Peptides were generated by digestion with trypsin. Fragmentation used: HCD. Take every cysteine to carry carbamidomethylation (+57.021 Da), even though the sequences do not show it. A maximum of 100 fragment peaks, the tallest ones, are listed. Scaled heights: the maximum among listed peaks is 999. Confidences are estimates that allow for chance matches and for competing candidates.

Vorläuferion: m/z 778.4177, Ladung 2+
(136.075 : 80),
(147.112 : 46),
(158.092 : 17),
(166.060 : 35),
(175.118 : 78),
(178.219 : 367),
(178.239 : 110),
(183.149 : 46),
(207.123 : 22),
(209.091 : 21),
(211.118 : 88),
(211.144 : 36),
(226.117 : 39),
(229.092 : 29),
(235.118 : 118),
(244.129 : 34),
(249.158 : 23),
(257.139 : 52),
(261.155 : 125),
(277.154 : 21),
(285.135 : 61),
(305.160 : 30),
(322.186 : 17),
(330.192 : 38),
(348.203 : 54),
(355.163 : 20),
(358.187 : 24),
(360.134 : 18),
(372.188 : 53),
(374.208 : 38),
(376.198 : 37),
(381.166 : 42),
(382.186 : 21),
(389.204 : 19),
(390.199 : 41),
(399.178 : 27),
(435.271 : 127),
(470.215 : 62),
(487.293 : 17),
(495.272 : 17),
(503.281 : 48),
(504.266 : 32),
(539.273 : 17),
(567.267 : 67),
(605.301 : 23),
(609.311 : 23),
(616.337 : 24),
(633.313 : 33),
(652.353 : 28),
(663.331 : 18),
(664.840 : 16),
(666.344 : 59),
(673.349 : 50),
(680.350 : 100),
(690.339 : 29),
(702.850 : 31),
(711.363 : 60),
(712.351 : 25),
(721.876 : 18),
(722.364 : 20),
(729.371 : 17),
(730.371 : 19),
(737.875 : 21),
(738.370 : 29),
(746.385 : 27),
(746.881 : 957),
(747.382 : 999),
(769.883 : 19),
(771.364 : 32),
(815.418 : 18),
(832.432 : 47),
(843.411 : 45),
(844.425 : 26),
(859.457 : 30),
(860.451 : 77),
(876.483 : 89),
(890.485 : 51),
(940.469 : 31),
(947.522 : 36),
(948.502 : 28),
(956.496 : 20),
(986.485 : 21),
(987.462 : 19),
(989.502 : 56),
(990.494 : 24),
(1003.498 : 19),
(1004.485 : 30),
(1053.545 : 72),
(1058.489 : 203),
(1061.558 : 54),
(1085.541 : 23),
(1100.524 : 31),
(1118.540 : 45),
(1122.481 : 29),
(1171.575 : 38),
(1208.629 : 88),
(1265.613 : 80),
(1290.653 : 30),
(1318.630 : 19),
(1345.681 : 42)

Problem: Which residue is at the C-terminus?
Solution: Lysine, symbol K.

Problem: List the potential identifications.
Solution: IPHFNAPIYLENK
Confidence: 99%
Close rivals: n/a

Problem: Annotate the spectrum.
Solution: Y immonium = 136.075; y1 = 147.112; a2 = 183.149; b2 = 211.144; y2-NH3 = 244.129; y2 = 261.155; b3-H2O = 330.192; b3 = 348.203; y3-H2O = 372.188; internal PIY = 374.208; internal PHF = 382.186; b7++ = 389.204; y3 = 390.199; internal HFN = 399.178; internal HFNA = 470.215; internal PIYL = 487.293; b4 = 495.272; y4 = 503.281; internal PHFNA = 567.267; b5 = 609.311; internal PIYLE = 616.337; a6 = 652.353; b6-NH3 = 663.331; y11-NH3++ = 664.840; y5 = 666.344; y11++ = 673.349; b6 = 680.350; y12++ = 721.876; internal PIYLEN = 730.371; y7-NH3 = 859.457; y7 = 876.483; b8 = 890.485; y8 = 947.522; b9 = 1053.545; y9 = 1061.558; y10 = 1208.629; y11 = 1345.681

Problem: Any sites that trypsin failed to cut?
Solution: Count: 0.